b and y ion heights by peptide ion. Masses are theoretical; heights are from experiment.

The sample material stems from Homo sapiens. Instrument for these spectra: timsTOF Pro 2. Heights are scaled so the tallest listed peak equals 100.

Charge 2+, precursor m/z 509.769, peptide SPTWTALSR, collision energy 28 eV
262.151 <16> y2
286.140 <17> b3
375.235 <18> y3
446.272 <49> y4
472.219 <19> b4
547.320 <100> y5
573.267 <20> b5
644.304 <9> b6
733.399 <75> y6
834.447 <85> y7
844.420 <20> b8
931.500 <10> y8

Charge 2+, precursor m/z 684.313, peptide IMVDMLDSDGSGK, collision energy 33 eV
245.132 <45> b2
291.166 <9> y3
344.200 <14> b3
348.188 <27> y4
459.227 <18> b4
463.215 <16> y5
550.247 <44> y6
590.268 <43> b5
665.274 <54> y7
703.352 <20> b6
778.358 <65> y8
818.379 <10> b7
905.411 <9> b8
909.398 <26> y9
1020.438 <8> b9
1024.425 <100> y10
1077.459 <9> b10
1123.494 <82> y11
1164.491 <7> b11
1221.513 <4> b12
1254.534 <10> y12

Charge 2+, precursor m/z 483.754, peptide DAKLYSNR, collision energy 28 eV
315.166 <19> b3
376.194 <27> y3
428.250 <53> b4
539.257 <92> y4
591.314 <18> b5
652.341 <100> y5
780.436 <64> y6
792.389 <9> b7
851.473 <4> y7

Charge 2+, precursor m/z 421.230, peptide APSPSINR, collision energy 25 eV
256.129 <25> b3
353.182 <24> b4
402.246 <20> y3
489.278 <27> y4
586.331 <100> y5
673.363 <96> y6
770.416 <12> y7

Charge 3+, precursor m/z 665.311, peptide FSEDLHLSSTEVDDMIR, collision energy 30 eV
235.108 <44> b2
374.687 <100> y6^2+
479.177 <59> b4
534.270 <15> y4
623.783 <9> b11^2+
633.306 <17> y11^2+
649.297 <65> y5
673.317 <30> b12^2+
701.835 <19> y12^2+
730.831 <38> b13^2+
748.366 <75> y6
758.377 <46> y13^2+
788.344 <59> b14^2+
815.891 <63> y14^2+
842.404 <44> b7
877.408 <100> y7
880.412 <52> y15^2+
923.928 <61> y16^2+
1016.468 <46> b9
1065.488 <18> y9
1152.520 <8> y10
1246.559 <31> b11
1265.604 <12> y11